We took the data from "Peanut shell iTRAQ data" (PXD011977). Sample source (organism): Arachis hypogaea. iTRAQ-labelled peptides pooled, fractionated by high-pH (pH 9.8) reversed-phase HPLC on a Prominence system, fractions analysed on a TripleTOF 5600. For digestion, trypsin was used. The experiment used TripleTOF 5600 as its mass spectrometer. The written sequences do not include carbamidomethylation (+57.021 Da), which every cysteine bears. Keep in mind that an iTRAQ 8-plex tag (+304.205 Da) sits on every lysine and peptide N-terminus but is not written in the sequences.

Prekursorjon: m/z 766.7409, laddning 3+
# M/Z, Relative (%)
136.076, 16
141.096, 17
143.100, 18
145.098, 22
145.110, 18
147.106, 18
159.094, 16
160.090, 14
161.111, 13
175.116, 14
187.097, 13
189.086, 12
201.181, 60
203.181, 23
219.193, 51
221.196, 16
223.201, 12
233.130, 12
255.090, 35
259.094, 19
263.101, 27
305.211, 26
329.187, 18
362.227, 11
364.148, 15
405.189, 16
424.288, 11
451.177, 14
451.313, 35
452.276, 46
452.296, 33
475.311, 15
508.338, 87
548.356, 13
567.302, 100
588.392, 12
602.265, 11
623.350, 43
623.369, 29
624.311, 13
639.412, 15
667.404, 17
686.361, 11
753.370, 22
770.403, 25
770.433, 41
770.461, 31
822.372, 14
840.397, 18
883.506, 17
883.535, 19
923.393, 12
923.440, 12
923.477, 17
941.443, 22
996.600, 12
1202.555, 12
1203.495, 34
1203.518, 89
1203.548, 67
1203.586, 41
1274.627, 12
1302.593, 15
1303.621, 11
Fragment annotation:
ion	m/z
y1	451.31
y2	508.34
y3	623.37
y4	770.43
y5	883.51
y6	996.60
b1	452.28
b2	567.30
b4	753.37
b5	840.40
b6	941.44
b8	1203.55
b9	1302.59
b5-H2O	822.37
b6-H2O	923.44
a1	424.29
int(TFD)	364.15
int(STFD)	451.18
cleaved tag	305.21
Interpretation: FN(+0.98)GESTFDVLIFDGK
How sure: very strong
Lower-ranked matches: none in contention
PTMs: deamidation on N2
Formula: C92[13C]14H160N22[15N]2O32
Calculated mass: 2297.2041 Da
Precursor mass error: -1.4 ppm
Cleavages seen: 12 of 14
Protein: TF-B3 domain-containing protein (Ahy_B06g086045, A0A444YWJ8)
Protein positions: 103-117
Species: Arachis hypogaea
Observed mass: 2297.201 Da
Order not shown by the fragments: G3-E4, F7-D8